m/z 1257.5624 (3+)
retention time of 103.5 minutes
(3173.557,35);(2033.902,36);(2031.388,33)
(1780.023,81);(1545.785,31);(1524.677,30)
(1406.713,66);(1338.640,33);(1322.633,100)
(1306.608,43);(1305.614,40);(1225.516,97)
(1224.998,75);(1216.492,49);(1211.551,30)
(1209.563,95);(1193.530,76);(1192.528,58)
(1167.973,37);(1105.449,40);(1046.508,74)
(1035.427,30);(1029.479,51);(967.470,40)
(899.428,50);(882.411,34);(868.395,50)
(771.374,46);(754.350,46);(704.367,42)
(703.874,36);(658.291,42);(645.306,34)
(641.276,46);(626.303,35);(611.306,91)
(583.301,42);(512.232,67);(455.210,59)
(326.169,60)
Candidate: NGIQNMLQFYIPEVEGVEQVM(+15.99)DDESDEKEANSP (prob. 0.60)
Observed mass: 3769.665 Da
Ions assigned: 326.169 = internal PEV, 455.210 = internal PEVE, 512.232 = internal PEVEG, 645.306 = y6, 658.291 = b6, 754.350 = b7-NH3, 771.374 = b7, 882.411 = b8-NH3, 899.428 = b8, 1029.479 = b9-NH3, 1046.508 = b9, 1105.449 = y10, 1167.973 = y21-NH3++, 1192.528 = b10-NH3, 1193.530 = b10-NH3 isotope, 1209.563 = b10, 1216.492 = y22-NH3++, 1224.998 = y22++, 1305.614 = b11-NH3, 1306.608 = b11-NH3 isotope, 1322.633 = b11

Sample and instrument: The sample comes from Homo sapiens. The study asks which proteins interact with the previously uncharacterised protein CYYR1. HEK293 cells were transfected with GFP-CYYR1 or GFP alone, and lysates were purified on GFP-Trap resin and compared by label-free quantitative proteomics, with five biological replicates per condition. The digesting enzyme was trypsin. Spectra from Q Exactive HF-X, fragmentation method HCD.